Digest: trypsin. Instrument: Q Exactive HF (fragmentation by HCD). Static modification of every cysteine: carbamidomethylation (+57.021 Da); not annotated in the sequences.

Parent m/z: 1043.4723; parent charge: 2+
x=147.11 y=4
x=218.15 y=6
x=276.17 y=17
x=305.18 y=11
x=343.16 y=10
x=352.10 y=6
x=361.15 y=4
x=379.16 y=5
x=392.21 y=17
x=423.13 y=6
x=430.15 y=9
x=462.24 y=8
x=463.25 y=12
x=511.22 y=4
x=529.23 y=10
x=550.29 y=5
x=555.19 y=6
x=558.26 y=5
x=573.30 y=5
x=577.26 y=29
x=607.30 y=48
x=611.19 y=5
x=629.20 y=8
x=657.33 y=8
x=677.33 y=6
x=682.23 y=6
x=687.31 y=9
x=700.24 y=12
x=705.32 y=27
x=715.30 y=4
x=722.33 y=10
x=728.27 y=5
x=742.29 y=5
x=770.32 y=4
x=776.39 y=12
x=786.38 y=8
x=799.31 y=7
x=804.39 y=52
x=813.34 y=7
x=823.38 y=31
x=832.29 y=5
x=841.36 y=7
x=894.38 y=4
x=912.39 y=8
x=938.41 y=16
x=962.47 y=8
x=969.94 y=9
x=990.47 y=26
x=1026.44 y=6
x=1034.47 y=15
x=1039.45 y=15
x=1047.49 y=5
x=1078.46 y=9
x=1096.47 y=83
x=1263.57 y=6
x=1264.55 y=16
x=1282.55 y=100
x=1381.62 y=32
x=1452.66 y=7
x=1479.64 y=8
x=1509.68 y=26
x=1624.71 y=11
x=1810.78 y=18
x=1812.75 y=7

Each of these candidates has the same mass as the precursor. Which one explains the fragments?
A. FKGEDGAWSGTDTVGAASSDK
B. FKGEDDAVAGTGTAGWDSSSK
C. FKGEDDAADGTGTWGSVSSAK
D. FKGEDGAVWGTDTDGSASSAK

Candidate D, FKGEDGAVWGTDTDGSASSAK. Series b and y, matched ions: 11 for A, 11 for B, 11 for C and 28 for D.

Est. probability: 99%
Peak annotations: 147.11 = y1+, 218.15 = y2+, 305.18 = y3+, 392.21 = y4+, 463.25 = y5+, 550.29 = y6+, 607.30 = y7+, 722.33 = y8+, 823.38 = y9+, 938.41 = y10+, 1039.45 = y11+, 1096.47 = y12+, 1282.55 = y13+, 1381.62 = y14+, 1452.66 = y15+, 1509.68 = y16+, 1624.71 = y17+, 1810.78 = y19+, 969.94 = y20++, 276.17 = b2+, 462.24 = b4+, 577.26 = b5+, 705.32 = b7+, 804.39 = b8+, 990.47 = b9+, 1047.49 = b10+, 1263.57 = b12+, 1479.64 = b14+, 1078.46 = y12-H2O+, 1264.55 = y13-H2O+, 687.31 = b7-H2O+, 786.38 = b8-H2O+, 776.39 = a8+, 962.47 = a9+, 1034.47 = precursor-H2O++, 343.16 = int. DGAV